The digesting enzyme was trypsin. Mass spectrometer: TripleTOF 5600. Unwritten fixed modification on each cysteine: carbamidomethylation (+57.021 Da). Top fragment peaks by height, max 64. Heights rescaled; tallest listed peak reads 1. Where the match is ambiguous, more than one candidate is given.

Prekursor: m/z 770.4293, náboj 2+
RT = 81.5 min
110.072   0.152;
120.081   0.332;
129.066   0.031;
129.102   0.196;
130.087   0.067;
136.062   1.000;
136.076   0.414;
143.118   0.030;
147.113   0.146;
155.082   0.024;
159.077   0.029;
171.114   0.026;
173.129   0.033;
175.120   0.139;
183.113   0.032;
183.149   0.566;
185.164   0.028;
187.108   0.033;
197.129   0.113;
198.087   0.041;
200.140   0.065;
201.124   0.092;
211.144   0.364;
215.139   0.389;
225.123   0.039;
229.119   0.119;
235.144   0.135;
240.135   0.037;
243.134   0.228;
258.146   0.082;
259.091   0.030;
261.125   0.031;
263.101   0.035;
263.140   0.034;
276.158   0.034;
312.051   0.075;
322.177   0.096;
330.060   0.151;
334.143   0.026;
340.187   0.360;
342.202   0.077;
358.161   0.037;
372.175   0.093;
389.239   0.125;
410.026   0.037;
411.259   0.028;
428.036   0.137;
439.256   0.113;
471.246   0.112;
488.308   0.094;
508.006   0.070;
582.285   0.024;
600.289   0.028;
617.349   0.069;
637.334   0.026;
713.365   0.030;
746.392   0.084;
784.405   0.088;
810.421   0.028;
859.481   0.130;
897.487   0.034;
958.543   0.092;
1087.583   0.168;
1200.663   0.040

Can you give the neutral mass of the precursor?
Applying (m/z − 1.00728) × 2 yields 1538.844 Da.

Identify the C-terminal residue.
Lysine, i.e. K.

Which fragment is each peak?
147.113 [y1 +K] | 276.158 [y2 +E] | 389.239 [y3 +L] | 488.308 [y4 +V] | 617.349 [y5 +E] | 746.392 [y6 +E] | 859.481 [y7 +L] | 958.543 [y8 +V] | 1087.583 [y9 +E] | 1200.663 [y10 +L] | 243.134 [b2 +EL] | 340.187 [b3 +P] | 129.102 [y1-H2O] | 130.087 [y1-NH3] | 258.146 [y2-H2O] | 225.123 [b2-H2O] | 322.177 [b3-H2O] | 215.139 [a2] | 342.202 [internal-LEV] | 358.161 [internal-EEV] | 372.175 [internal-LEE] | 439.256 [internal-PLEV] | 471.246 [internal-EVLE]

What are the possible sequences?
ELPLEVLEEVLEK
Est. probability: 0.99

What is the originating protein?
DNA-binding protein (ETE95_24200, A0A483E5B8), residues 21 to 33; number of other genes with the same peptide: 5.

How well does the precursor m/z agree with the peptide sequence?
Computed m/z 770.4294, giving -0.2 ppm error.

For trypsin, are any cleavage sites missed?
No site was missed.